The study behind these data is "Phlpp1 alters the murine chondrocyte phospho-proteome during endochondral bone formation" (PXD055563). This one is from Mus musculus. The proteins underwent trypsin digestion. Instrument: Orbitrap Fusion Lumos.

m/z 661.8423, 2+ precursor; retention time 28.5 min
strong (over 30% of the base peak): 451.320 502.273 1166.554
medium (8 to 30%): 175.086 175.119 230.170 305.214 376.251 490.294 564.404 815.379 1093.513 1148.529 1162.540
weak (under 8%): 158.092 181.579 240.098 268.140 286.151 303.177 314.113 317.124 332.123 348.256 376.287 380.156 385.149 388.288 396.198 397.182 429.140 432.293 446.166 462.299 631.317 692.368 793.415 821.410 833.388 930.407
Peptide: [+304.2071]-ANW[+15.9949]EAQQR (prob. 90%)
Modifications: a TMTpro tag on the N-terminus and oxidation on W3
Elemental formula: C50[13C]7H88N16[15N]2O18
Calculated monoisotopic mass: 1321.6700 Da
Mass error: +0.1 ppm
Matched intensity: 38%
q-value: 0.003
Species: Mus musculus
Residues whose order the peaks leave open: A5-Q6
Assignments: y1-NH3 = 158.092, y1 = 175.119, y2-NH3 = 286.151, y2 = 303.177, intact tag = 305.214, a1 = 348.256, b1 = 376.251, internal-NW[+15.9949]E = 446.166, a2 = 462.299, b2 = 490.294, y4 = 502.273, y5 = 631.317, b3 = 692.368, a4 = 793.415, y6-H2O = 815.379, b4 = 821.410, y6 = 833.388, y7-NH3 = 930.407